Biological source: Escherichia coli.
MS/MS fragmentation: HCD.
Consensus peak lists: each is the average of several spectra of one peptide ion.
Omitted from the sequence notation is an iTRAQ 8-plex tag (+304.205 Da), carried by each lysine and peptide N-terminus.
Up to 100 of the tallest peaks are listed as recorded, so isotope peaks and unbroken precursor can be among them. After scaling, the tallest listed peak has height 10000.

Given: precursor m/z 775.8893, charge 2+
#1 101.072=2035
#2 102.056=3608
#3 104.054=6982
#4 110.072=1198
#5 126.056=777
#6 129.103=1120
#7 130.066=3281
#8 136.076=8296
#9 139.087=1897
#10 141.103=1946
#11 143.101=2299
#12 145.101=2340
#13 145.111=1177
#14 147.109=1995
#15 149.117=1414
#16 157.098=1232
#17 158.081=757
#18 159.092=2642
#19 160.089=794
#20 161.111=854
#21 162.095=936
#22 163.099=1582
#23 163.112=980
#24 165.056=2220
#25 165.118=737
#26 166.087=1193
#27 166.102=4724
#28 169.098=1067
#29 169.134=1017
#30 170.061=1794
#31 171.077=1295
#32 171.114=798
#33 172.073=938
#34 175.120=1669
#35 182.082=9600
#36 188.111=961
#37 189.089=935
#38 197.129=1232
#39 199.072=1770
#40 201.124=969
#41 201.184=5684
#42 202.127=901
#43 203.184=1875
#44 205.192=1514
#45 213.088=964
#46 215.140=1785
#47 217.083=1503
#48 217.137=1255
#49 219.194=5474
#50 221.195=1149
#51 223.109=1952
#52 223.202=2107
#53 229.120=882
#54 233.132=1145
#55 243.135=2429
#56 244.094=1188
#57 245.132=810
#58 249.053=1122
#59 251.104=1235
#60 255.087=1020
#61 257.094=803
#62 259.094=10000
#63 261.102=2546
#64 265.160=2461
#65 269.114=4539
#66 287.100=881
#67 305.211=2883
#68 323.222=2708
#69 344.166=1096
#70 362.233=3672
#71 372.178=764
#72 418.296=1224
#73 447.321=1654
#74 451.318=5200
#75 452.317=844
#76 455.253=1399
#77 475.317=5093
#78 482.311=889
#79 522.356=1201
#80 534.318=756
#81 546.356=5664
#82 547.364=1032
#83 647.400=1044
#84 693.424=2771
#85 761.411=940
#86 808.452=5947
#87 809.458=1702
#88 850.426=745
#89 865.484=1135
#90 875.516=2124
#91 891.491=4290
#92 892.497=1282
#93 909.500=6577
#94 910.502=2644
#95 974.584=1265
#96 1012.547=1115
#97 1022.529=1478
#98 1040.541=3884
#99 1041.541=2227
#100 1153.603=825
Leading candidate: GIAFDTMLESY (prob. 0.99)
PTMs: only the fixed ones
Molecular formula: C63[13C]7H107N14[15N]O22S
Calculated monoisotopic mass: 1549.7641 Da
Bonds covered: 9 of 10
Protein: DNA polymerase I (polA, P00582)
Location: 437-447
Ion assignments: immonium E at 102.06, immonium M at 104.05, immonium Y at 136.08, y1 at 182.08, y2-H2O at 251.10, y2 at 269.11, cleaved tag at 305.21, b1 at 362.23, a2 at 447.32, b2 at 475.32, b3 at 546.36, b3 M+1 at 547.36, b4 at 693.42, b5 at 808.45, b5 M+1 at 809.46, b6-H2O at 891.49, b6-H2O M+1 at 892.50, b6 at 909.50, b6 M+1 at 910.50, a7 at 1012.55, b7-H2O at 1022.53, b7 at 1040.54, b7 M+1 at 1041.54